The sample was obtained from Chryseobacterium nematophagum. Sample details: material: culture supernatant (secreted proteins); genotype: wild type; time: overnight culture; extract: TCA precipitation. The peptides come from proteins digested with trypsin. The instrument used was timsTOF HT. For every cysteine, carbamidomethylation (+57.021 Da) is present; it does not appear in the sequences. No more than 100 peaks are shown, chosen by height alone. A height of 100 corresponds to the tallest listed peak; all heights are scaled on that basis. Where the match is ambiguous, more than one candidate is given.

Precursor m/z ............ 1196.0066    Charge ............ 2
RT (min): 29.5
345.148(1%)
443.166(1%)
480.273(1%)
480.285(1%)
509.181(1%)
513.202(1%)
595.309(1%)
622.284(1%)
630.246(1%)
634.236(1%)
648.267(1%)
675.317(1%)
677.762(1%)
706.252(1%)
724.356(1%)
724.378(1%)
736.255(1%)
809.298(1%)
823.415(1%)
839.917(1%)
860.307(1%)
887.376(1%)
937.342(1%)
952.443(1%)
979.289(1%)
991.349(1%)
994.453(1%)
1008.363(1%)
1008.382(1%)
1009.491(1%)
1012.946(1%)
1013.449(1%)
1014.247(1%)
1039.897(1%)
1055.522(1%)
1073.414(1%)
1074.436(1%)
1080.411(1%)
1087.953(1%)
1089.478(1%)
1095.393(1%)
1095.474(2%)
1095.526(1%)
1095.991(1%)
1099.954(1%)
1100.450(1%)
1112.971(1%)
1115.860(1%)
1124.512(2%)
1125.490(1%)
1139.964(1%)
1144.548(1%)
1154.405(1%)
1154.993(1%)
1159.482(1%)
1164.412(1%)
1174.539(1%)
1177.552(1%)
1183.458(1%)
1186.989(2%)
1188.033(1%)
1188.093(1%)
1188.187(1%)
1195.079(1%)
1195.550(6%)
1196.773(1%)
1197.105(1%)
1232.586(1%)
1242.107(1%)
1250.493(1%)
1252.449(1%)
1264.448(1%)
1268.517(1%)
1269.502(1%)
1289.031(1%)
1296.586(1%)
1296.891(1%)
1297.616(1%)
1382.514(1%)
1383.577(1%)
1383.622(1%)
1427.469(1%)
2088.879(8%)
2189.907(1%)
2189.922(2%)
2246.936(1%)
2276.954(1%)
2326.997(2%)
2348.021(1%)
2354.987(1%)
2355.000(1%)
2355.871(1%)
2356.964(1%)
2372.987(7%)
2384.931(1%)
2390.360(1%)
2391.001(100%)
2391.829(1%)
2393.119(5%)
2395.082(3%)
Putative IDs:
- NSTPTM[+15.9949]CEASTAN[+0.9840]GEVEDYAVK [60%]
Measured neutral mass: 2389.999 Da
Ions assigned: y4 = 480.285 | y5 = 595.309 | b6 = 648.267 | y6 = 724.356 | y7 = 823.415 | b8 = 937.342 | b9-NH3 = 991.349 | b9 = 1008.382 | y9 = 1009.491 | y20 2+ = 1095.474 | y10 = 1124.512 | y11-H2O = 1177.552 | p-H2O 2+ = 1186.989 | y12 = 1296.586 | b13 = 1382.514 | y13 = 1383.622 | y19 = 2088.879 | y20 = 2189.922 | y21 = 2276.954 | p = 2391.001